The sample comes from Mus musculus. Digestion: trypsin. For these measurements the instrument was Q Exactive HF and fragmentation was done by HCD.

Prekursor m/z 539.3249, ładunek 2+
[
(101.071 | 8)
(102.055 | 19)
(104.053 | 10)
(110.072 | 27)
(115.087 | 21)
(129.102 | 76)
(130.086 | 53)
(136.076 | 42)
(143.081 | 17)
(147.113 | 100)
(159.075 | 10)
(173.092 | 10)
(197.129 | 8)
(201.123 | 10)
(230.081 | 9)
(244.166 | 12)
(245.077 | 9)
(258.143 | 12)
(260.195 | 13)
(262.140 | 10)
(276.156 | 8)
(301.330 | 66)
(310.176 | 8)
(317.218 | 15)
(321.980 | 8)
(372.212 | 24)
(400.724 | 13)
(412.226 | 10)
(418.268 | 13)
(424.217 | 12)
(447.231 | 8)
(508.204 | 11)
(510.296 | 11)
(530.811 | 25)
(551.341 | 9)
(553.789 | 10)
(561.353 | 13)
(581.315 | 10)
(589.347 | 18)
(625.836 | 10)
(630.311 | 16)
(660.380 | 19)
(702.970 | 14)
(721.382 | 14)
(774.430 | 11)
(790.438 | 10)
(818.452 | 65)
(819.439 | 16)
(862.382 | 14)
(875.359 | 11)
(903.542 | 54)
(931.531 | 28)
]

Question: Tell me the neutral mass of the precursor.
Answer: The expression (m/z − 1.00728) × 2 evaluates to 1076.635 Da.

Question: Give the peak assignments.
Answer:
mz,ion
129.10,y1-H2O
130.09,y1-NH3
136.08,Imm-Y
147.11,y1
159.08,TG internal
173.09,AT internal
260.20,y2
317.22,y3
372.21,b7-H2O++
400.72,b8-H2O++
418.27,y4
530.81,prec-NH3++
561.35,a5
589.35,b5
660.38,b6
818.45,b8
903.54,y9-H2O
931.53,b9

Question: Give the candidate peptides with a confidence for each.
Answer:
  RAVYVATGLK	firm, 98%

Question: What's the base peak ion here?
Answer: The ion y1 accounts for m/z 147.113: the last residue (K), charge 1+.

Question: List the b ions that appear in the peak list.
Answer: b5, b6, b8 and b9.

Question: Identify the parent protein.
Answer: Calcium uptake protein 3, mitochondrial (Micu3, Q9CTY5), residues 453 to 462.